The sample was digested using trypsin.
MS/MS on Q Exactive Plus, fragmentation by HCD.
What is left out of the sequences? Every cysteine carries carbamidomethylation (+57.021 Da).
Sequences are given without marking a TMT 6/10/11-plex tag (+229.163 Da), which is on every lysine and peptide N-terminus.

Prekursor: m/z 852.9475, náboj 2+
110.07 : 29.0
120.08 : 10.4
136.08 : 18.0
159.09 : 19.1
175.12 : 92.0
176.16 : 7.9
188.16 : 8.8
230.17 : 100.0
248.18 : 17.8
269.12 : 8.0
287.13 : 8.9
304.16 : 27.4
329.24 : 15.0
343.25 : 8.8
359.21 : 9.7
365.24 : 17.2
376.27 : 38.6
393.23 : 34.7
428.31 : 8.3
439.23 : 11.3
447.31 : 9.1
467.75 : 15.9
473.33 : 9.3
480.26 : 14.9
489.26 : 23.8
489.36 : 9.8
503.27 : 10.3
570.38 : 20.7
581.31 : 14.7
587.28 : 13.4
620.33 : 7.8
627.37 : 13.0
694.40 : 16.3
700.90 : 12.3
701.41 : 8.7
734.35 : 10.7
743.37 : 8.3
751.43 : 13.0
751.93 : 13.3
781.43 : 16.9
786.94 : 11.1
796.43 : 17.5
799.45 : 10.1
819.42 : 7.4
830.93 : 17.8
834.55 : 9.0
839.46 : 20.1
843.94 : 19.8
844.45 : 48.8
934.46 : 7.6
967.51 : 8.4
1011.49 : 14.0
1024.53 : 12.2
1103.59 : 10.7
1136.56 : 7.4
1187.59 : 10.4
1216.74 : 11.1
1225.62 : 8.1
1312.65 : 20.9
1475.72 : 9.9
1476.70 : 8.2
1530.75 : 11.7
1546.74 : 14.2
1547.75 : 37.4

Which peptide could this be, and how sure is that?
YSTLSWGYTLER (99%)

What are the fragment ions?
136.08 = Y immonium; 159.09 = W immonium; 175.12 = y1; 230.17 = intact tag; 287.13 = y2-NH3; 304.16 = y2; 365.24 = a1; 393.23 = b1; 480.26 = b2; 581.31 = b3; 694.40 = b4; 781.43 = b5; 843.94 = p-H2O^2; 967.51 = b6; 1011.49 = y8; 1024.53 = b7; 1187.59 = b8; 1225.62 = y10; 1312.65 = y11